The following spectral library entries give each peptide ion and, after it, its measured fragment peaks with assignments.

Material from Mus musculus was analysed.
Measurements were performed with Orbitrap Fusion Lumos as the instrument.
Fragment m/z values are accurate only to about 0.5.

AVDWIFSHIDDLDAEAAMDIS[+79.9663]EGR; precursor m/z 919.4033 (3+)
860.39 100 = y8-H3PO4; 543.24 95 = y5-H3PO4; 789.42 77 = y7-H3PO4; 658.32 75 = y6-H3PO4; 136.05 73
931.44 72 = y9-H3PO4; 159.04 68 = W immonium; 169.15 60; 175.10 60 = y1; 171.15 60 = b2
286.15 60 = b3; 861.47 58 = y8-H3PO4 13C; 272.24 56; 185.15 55; 183.08 54
232.06 53 = y2; 302.09 53; 310.24 52; 143.10 50 = a2; 544.33 48
870.87 47; 129.06 45; 1056.56 44; 199.12 42; 244.12 41
227.13 40; 341.30 39; 444.07 39; 790.37 39 = y7-H3PO4 13C; 887.44 39
556.35 39; 344.12 38; 138.12 37; 472.22 37 = b4; 445.04 36
187.09 36; 659.41 35 = y6-H3PO4 13C; 173.09 35; 799.95 35 = b14++; 369.19 34
613.37 34; 496.05 34; 316.04 33; 354.15 33; 284.14 33
430.27 32 = y4-H3PO4; 412.28 32; 211.17 32; 468.26 32; 410.22 32
757.52 32; 540.68 32; 1259.64 31; 355.16 31; 203.18 31
943.54 31; 259.04 31; 387.30 30; 268.13 30; 776.57 30
446.24 30; 167.02 30; 1131.60 30 = y11-H3PO4; 512.22 30
Match probability: 99%

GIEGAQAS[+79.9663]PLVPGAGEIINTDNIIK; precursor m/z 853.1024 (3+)
412.16 100; 817.47 95 = y7; 1005.56 80 = b11-H3PO4; 930.64 79 = y8; 226.13 70
155.00 55; 143.07 52 = a2; 703.28 48; 818.37 46 = y7 13C; 558.30 45
227.14 45; 931.48 43 = y8 13C; 525.26 42; 816.53 42; 147.14 42 = y1
171.09 41 = b2; 187.06 40; 283.10 39; 704.31 39; 727.93 39 = y14++
260.17 38 = y2; 487.37 36 = y4; 169.08 35; 136.07 35; 1132.64 34
199.13 33; 428.15 33 = b5; 228.12 33; 497.28 33; 204.12 32
1017.61 31; 671.38 31; 452.36 31; 1043.59 29 = y9; 129.17 29 = y1-H2O
213.16 29; 400.25 29 = a5; 1261.71 28; 1006.52 28 = b11-H3PO4 13C; 445.18 28
413.12 28; 1018.67 28; 638.36 28; 167.09 28; 384.25 27
906.48 27 = b10-H3PO4; 530.18 27; 130.08 27; 258.13 26; 183.10 26
310.18 26; 300.27 26 = b3; 610.32 25 = b7-NH3; 138.11 25; 456.21 25
427.15 25; 341.16 24; 186.08 24; 175.10 24; 255.12 24
369.16 24; 256.12 24; 323.22 24; 888.51 23
Match probability: 99%

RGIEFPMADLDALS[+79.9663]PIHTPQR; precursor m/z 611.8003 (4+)
603.34 100 = b5; 456.27 40 = b4; 604.34 35 = b5 13C; 609.02 30; 1017.54 25 = b9
400.23 24 = y3; 638.36 24 = y5; 575.35 24 = a5; 551.46 21 = y10-H3PO4++; 831.36 20 = b7
848.50 19 = y7; 201.10 19; 501.28 19 = y4; 251.10 16; 516.09 16
229.11 16 = b4++; 459.38 14 = y8-H3PO4++; 457.22 14 = b4 13C; 415.16 13; 803.49 13
1018.54 12 = b9 13C; 280.18 11; 187.09 10; 279.08 10; 758.62 10 = y14-H3PO4++
576.33 10; 600.41 10 = y10++; 849.47 10 = y7 13C; 428.30 10 = a4; 473.47 10
350.88 10 = b6++; 159.05 10; 917.58 9 = y8-H3PO4; 723.03 9 = y13-H3PO4++; 136.02 9
300.12 9; 605.40 9; 1030.61 9 = y9-H3PO4; 832.44 8 = b7 13C; 665.95 8
175.06 8 = y1; 804.46 8; 502.25 8 = y4 13C; 537.24 8; 657.91 8 = y11++
639.48 8 = y5 13C; 272.22 8; 129.09 7 = a1; 259.06 7; 594.22 7
397.12 7; 183.11 7; 319.56 7; 599.67 7; 383.20 7 = y3-NH3
416.33 7; 401.20 7 = y3 13C; 425.48 6; 508.41 6 = y8++; 482.44 6
601.28 6; 458.25 6; 226.12 6; 751.44 6 = y6
Match probability: 99%